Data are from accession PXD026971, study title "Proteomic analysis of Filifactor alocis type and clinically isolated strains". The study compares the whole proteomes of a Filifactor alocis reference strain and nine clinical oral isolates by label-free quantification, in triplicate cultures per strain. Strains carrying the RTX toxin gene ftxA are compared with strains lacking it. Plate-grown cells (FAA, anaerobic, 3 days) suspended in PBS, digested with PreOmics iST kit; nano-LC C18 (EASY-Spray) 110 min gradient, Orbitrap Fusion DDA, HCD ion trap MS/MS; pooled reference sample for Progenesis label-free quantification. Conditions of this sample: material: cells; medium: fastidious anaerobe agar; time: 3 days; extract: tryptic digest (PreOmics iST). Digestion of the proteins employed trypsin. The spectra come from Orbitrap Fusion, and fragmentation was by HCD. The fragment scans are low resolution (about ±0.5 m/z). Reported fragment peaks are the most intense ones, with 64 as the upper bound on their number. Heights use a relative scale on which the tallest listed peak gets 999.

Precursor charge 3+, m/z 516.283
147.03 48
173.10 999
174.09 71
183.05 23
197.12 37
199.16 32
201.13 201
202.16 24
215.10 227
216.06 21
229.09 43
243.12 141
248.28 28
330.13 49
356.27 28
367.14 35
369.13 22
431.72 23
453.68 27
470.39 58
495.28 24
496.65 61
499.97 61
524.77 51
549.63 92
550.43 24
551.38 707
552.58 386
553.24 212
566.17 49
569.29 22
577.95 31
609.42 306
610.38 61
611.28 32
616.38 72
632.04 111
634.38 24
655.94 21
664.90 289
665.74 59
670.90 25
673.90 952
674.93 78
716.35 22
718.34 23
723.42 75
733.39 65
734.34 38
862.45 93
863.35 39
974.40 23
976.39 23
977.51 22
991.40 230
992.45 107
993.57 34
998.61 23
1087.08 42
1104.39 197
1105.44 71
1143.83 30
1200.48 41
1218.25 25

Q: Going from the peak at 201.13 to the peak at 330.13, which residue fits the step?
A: Delta = 129.00; match: glutamate (E) (residue mass 129.04).

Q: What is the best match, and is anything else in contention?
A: TVEIIEEVRETTK
Reliability: 99%

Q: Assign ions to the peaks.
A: 173.10 [a(2)]; 673.90 [y(11)²⁺]; 609.42 [y(10)²⁺]; 664.90 [y(11)-H2O²⁺]; 991.40 [y(8)]; 553.24 [y(9)²⁺]; 201.13 [b(2)]; 1104.39 [y(9)]; 992.45 [y(8) M+1]; 862.45 [y(7)]; 723.42 [y(12)²⁺]; 616.38 [y(5)-H2O]; 1105.44 [y(9) M+1]; 733.39 [y(6)]; 330.13 [b(3)]; 147.03 [y(1)]; 863.35 [y(7) M+1]; 734.34 [y(6) M+1]; 367.14 [y(6)²⁺]; 248.28 [y(2)]; 634.38 [y(5)]; 183.05 [b(2)-H2O]; 431.72 [y(7)²⁺]; 716.35 [y(6)-NH3]

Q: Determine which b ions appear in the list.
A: b2 and b3.

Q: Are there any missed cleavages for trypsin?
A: 1 skipped, after R9.

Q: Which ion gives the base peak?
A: The ion a(2) accounts for m/z 173.10: the first 2 residues (TV), charge 1+, minus CO.

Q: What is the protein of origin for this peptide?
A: Electron transfer flavoprotein FAD-binding domain protein (etfA, D6GPW9), residues 185 to 197.